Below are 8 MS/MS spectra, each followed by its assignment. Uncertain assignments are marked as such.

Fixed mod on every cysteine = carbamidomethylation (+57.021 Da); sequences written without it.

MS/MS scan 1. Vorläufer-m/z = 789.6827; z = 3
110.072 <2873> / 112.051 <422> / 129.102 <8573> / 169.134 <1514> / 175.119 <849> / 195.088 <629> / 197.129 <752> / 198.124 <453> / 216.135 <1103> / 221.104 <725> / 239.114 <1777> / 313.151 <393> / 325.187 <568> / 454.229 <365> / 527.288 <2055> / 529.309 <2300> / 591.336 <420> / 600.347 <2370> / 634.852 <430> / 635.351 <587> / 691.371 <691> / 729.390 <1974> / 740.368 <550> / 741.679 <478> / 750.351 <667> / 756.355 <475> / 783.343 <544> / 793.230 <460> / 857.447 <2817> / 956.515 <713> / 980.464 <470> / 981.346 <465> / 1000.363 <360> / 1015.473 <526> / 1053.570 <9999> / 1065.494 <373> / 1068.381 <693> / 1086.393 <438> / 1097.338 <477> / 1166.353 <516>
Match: unidentified

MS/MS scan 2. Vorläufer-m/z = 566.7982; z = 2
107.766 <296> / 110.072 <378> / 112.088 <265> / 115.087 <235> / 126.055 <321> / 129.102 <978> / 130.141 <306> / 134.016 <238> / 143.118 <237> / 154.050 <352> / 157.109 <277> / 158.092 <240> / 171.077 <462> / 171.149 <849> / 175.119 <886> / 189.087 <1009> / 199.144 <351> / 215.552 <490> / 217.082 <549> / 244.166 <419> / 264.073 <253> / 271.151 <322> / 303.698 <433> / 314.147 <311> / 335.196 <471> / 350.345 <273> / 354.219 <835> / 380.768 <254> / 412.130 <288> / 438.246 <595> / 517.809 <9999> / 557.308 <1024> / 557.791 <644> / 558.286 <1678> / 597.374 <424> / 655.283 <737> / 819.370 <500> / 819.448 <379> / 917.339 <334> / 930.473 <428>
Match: none found

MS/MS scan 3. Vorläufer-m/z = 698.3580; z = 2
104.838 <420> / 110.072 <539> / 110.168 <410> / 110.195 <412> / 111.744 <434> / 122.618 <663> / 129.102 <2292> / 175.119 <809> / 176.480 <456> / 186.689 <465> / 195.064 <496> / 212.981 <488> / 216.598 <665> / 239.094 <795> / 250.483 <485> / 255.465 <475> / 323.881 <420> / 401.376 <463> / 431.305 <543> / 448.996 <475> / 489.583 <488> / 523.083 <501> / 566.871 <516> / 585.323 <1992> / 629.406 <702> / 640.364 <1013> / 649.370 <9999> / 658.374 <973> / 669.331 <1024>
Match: no peptide assigned

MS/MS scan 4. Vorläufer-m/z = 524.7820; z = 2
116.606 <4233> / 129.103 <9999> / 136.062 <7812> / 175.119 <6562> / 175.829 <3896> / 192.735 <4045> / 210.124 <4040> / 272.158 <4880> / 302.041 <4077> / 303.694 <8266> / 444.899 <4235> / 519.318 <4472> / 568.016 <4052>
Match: no confident match

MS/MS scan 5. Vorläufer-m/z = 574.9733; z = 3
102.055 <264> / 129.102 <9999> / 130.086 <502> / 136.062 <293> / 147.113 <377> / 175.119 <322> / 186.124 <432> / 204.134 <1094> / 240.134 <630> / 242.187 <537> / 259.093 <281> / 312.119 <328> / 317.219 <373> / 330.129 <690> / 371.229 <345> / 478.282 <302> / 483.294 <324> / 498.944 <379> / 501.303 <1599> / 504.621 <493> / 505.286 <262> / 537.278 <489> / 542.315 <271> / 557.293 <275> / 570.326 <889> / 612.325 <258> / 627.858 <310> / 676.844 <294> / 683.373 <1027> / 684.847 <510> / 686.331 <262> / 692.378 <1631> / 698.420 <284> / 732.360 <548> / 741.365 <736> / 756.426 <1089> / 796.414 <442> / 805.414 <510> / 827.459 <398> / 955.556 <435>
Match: IKEEAVKEKS(ph)PSLGK
P(correct): 0.98
Lower-ranked matches: n/a
Precursor mass error: +0.9 ppm | Cleavages seen: 8 of 14
Peak assignments:
102.055 <264> immonium E / 129.102 <9999> y1-18 / 130.086 <502> y1-17 / 136.062 <293> none / 147.113 <377> y1 / 175.119 <322> none / 186.124 <432> y2-18 / 204.134 <1094> y2 / 240.134 <630> none / 242.187 <537> b2 / 259.093 <281> EE internal / 312.119 <328> EEA-18 internal / 317.219 <373> y3 / 330.129 <690> EEA internal / 371.229 <345> b3 / 478.282 <302> y9-98(2+) / 483.294 <324> y5-18 / 498.944 <379> none / 501.303 <1599> y5 / 504.621 <493> none / 505.286 <262> none / 537.278 <489> y14(3+) / 542.315 <271> p-98(3+) / 557.293 <275> none / 570.326 <889> y6-98 / 612.325 <258> y11(2+) / 627.858 <310> y12-98(2+) / 676.844 <294> y12(2+) / 683.373 <1027> none / 684.847 <510> none / 686.331 <262> none / 692.378 <1631> y13-98(2+) / 698.420 <284> y7-98 / 732.360 <548> y13-18(2+) / 741.365 <736> y13(2+) / 756.426 <1089> y14-98(2+) / 796.414 <442> none / 805.414 <510> y14(2+) / 827.459 <398> y8-98 / 955.556 <435> y9-98

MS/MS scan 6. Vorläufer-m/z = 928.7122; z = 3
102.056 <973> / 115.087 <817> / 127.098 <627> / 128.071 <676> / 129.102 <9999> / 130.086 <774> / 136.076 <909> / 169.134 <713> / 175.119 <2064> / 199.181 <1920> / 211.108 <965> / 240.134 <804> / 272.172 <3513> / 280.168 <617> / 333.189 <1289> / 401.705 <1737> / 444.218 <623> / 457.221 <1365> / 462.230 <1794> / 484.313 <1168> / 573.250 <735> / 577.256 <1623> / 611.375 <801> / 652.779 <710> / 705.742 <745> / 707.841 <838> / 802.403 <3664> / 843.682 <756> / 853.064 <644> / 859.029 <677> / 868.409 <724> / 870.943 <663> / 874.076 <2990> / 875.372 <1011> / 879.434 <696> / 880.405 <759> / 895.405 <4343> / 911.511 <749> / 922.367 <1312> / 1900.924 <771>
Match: unknown

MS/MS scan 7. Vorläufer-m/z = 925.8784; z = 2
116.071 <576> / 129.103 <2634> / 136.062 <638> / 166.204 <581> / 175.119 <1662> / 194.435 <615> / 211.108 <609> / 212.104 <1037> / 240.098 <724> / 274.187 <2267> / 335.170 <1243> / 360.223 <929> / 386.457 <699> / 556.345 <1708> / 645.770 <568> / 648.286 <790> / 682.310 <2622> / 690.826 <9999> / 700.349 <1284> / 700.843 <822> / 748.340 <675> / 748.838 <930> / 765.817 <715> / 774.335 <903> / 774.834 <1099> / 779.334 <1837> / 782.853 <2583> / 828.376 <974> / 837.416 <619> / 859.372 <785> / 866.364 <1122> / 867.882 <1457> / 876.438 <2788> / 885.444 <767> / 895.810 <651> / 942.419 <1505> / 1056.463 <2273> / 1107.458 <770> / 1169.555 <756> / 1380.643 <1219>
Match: TSS(ph)DPNLNNHCQEVR
P(correct): 0.70
Lower-ranked matches: T(ph)SSDPNLNNHCQEVR (0.15); TS(ph)SDPNLNNHCQEVR (0.10)
The doubt is over which residue is modified.
Peak assignments, assuming the first:
116.071 <576> none / 129.103 <2634> none / 136.062 <638> none / 166.204 <581> none / 175.119 <1662> y1 / 194.435 <615> none / 211.108 <609> none / 212.104 <1037> PN internal / 240.098 <724> none / 274.187 <2267> y2 / 335.170 <1243> none / 360.223 <929> none / 386.457 <699> none / 556.345 <1708> none / 645.770 <568> none / 648.286 <790> none / 682.310 <2622> y11-17(2+) / 690.826 <9999> y11(2+) / 700.349 <1284> none / 700.843 <822> none / 748.340 <675> y12(2+) / 748.838 <930> y12(2+) isotope / 765.817 <715> none / 774.335 <903> none / 774.834 <1099> none / 779.334 <1837> none / 782.853 <2583> y13-98(2+) / 828.376 <974> y6 / 837.416 <619> none / 859.372 <785> none / 866.364 <1122> none / 867.882 <1457> none / 876.438 <2788> none / 885.444 <767> none / 895.810 <651> none / 942.419 <1505> y7 / 1056.463 <2273> y8 / 1107.458 <770> none / 1169.555 <756> y9 / 1380.643 <1219> y11

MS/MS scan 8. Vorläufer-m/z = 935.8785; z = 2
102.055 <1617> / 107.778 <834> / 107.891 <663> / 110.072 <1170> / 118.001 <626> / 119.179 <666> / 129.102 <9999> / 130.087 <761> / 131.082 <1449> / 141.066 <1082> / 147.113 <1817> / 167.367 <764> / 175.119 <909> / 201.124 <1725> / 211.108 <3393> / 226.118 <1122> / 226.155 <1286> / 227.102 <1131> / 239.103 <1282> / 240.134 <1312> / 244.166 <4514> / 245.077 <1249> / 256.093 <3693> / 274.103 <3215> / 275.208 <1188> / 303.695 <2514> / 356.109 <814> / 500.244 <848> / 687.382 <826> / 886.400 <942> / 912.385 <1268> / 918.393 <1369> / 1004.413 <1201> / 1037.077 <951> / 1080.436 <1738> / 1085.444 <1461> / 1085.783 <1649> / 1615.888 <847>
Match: not identified

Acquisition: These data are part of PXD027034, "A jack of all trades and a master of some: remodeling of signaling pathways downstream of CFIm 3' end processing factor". In terms of species, the sample is from Homo sapiens. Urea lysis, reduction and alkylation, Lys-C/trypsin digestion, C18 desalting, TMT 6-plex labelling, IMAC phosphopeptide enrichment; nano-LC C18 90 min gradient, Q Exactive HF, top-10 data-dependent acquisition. Mass spectrometer: Q Exactive HF.